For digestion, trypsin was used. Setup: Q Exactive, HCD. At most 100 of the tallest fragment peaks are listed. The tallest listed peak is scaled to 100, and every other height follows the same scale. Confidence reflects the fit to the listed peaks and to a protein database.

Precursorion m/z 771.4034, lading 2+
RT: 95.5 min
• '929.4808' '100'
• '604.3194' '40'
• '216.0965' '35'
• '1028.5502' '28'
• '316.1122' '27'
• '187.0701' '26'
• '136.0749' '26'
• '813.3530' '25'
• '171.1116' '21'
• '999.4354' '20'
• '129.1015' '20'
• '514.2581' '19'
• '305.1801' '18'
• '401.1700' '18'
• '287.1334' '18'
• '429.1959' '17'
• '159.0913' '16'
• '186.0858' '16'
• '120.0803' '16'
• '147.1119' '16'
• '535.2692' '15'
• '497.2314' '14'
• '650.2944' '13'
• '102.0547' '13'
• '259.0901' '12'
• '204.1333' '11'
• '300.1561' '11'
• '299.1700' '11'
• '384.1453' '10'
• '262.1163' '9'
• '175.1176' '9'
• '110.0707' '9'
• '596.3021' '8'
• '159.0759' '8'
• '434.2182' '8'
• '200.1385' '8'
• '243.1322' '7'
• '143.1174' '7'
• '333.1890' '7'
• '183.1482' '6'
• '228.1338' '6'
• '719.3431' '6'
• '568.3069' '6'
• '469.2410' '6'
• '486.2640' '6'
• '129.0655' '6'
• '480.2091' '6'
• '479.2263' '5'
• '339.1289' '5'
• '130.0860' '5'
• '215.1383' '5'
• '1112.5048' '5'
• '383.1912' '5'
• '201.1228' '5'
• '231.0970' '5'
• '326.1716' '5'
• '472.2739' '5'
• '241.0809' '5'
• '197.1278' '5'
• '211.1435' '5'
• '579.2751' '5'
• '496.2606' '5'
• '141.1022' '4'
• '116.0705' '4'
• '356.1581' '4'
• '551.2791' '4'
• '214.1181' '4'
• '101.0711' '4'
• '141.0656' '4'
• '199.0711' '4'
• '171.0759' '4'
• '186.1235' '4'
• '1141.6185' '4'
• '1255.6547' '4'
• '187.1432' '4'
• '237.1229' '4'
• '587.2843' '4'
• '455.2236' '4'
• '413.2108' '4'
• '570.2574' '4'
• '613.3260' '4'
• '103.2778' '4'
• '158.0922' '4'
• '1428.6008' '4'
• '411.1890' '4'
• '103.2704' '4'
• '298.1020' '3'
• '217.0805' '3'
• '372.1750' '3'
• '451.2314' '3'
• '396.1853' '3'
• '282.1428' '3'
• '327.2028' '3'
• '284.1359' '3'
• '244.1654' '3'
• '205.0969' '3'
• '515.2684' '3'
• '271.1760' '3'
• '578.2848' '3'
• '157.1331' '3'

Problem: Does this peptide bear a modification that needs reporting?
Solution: Yes, it has carbamidomethylation on C12.

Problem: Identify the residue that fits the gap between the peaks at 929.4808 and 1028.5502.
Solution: The gap equals 99.0694 and corresponds to valine (V), which has a residue mass of 99.0684.

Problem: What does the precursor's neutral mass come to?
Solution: Taking the proton mass 1.00728 off the m/z and then multiplying by 2 gives 1540.792 Da.

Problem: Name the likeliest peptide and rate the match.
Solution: TNANIVPIDGIC[Carbamidomethyl]VR
Match confidence: 0.99

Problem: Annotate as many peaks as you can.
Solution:
929.4808: y8+
604.3194: y5+
216.0965: b2+
1028.5502: y9+
514.2581: b5+
287.1334: b3+
497.2314: b5-NH3+
299.1700: int(ANI)
384.1453: b4-NH3+
175.1176: y1+
596.3021: b6-NH3+
434.2182: y3+
719.3431: y6+
486.2640: a5+
383.1912: int(PIDG)
326.1716: int(PID)
199.0711: b2-NH3+
413.2108: int(NANI)
613.3260: b6+
158.0922: y1-NH3+
327.2028: int(NIV)

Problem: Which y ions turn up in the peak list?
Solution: y1, y3, y5, y6, y8 and y9.

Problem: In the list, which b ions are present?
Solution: b2, b3, b5 and b6.

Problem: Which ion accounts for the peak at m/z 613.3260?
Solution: m/z 613.3260 is labelled b6+, which refers to the first 6 residues (TNANIV), charge 1+.

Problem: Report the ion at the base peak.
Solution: The m/z 929.4808 peak is y8+, meaning the last 8 residues (PIDGICVR), charge 1+.